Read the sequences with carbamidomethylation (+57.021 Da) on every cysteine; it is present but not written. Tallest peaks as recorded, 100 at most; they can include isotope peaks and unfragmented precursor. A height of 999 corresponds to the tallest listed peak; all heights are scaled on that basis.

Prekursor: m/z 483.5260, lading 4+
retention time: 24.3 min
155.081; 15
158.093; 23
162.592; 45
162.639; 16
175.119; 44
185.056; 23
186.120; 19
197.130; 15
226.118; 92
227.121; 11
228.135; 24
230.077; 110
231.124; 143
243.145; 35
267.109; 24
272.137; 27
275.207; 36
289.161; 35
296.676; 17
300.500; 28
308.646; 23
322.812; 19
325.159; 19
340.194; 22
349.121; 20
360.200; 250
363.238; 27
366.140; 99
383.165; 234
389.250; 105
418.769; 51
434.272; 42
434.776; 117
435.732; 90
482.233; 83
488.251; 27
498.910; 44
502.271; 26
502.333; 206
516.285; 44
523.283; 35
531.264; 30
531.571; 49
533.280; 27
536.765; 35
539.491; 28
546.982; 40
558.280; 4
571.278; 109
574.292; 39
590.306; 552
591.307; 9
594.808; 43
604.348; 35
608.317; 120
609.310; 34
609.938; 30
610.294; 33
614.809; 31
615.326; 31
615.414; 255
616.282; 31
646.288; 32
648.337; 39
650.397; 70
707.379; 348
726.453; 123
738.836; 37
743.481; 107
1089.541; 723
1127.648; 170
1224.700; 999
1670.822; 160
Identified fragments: 275.207 y2, 389.250 y3, 502.333 y4, 615.414 y5, 743.481 y6, 1127.648 y11, 1224.700 y12, 230.077 b2, 608.317 b5, 707.379 b6, 488.251 b10++, 1089.541 b11, 594.808 b12++, 726.453 y6-NH3, 604.348 y12-NH3++, 590.306 b5-H2O, 536.765 b11-NH3++, 155.081 internal PG, 197.130 internal VP, 228.135 internal NI, 243.145 internal NK, 383.165 internal PGGGN, 482.233 internal PGGGNV, 591.307 b5-H2O 13C
Best hit: DNIKHVPGGGNVQILNKK - 0.99
Modifications: none
Molecular formula: C84H143N27O25
Observed mass: 1930.075 Da
Order not shown by the fragments: D1-N2, I3-H5

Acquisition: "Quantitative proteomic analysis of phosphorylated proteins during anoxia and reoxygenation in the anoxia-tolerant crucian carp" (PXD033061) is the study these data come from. The analysed material came from Carassius carassius. The digest was prepared with trypsin. For these measurements the instrument was Q Exactive.